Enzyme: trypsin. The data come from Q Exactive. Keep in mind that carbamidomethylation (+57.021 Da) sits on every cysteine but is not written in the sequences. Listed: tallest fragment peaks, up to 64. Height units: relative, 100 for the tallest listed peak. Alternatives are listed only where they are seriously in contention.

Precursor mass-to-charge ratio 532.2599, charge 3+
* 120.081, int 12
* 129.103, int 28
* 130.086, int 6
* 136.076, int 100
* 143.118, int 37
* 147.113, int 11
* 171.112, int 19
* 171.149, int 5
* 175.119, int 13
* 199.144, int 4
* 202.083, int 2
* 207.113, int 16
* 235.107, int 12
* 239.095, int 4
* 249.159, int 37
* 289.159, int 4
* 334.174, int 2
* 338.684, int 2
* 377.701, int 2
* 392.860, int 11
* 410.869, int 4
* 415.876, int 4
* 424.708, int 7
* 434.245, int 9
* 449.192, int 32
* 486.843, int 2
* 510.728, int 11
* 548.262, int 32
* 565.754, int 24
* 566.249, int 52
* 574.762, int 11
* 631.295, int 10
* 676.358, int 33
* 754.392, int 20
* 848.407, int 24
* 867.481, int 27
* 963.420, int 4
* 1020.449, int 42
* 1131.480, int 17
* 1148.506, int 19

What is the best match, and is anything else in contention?
VAYIQGDGDKVCNR
Est. probability: 99%

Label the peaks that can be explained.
{"136.08": "immonium Y", "566.25": "y10-17^2+", "1020.45": "y9", "143.12": "a2", "676.36": "y5", "548.26": "y4", "449.19": "y3", "848.41": "y7", "565.75": "y10-18^2+", "171.11": "b2", "1148.51": "y10", "1131.48": "y10-17", "207.11": "int AY-28", "175.12": "y1", "235.11": "int AY", "574.76": "y10^2+", "510.73": "y9^2+", "631.30": "y11^2+", "424.71": "y7^2+", "963.42": "y8", "289.16": "y2", "334.17": "b3", "338.68": "y5^2+"}

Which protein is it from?
ALA-interacting subunit 3 (ALIS3, Q9SLK2), residues 96 to 109.

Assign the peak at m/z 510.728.
m/z 510.728, ion y9^2+, the last 9 residues (GDGDKVCNR), charge 2+.

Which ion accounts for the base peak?
m/z 136.076 = immonium Y; the immonium ion of tyrosine.

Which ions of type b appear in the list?
b2 and b3.